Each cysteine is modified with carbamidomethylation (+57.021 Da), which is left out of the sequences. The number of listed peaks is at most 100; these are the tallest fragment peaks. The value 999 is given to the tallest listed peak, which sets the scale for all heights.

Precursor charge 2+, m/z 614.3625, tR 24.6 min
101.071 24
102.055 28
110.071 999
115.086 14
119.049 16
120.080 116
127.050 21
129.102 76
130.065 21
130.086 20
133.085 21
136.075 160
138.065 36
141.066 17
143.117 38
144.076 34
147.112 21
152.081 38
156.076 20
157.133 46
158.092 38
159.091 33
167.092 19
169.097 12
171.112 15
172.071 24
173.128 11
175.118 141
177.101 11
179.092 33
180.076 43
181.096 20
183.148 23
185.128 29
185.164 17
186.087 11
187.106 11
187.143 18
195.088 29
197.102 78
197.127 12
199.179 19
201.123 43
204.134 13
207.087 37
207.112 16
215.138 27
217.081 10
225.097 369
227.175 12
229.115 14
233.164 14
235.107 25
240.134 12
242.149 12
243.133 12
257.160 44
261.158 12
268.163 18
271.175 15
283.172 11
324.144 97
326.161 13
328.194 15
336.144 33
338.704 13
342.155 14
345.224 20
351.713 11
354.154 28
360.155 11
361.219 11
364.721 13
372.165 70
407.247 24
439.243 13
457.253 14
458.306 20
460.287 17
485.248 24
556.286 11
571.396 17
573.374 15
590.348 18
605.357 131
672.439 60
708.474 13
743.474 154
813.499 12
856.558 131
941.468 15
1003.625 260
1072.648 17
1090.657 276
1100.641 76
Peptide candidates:
  HSFIATLLGIR [99%]
Modified residues: none
Formula: C57H94N16O14
Calculated mass: 1226.7135 Da
Precursor mass error: -2.5 ppm
Observed mass: 1226.710 Da
Order taken from the database: G9-I10
Ions assigned: 110.071 immonium H | 120.080 immonium F | 143.117 internal LG-CO | 157.133 internal IA-CO | 158.092 y1-NH3 | 171.112 internal LG | 175.118 y1 | 185.128 internal IA | 187.143 internal TL-CO | 197.102 a2 | 197.127 internal TL-H2O | 199.179 internal LL-CO | 207.087 b2-H2O | 207.112 internal SF-CO | 215.138 internal TL | 225.097 b2 | 227.175 internal LL | 233.164 internal FI-CO | 235.107 internal SF | 261.158 internal FI | 271.175 y2-NH3 | 328.194 y3-NH3 | 345.224 y3 | 354.154 b3-H2O | 372.165 b3 | 457.253 a4 | 458.306 y4 | 485.248 b4 | 556.286 b5 | 571.396 y5 | 605.357 parent-H2O(2+) | 672.439 y6 | 743.474 y7 | 856.558 y8 | 1003.625 y9 | 1072.648 y10-H2O | 1090.657 y10

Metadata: Proteolysis was carried out with trypsin. How were the spectra acquired? On Q Exactive HF, using HCD.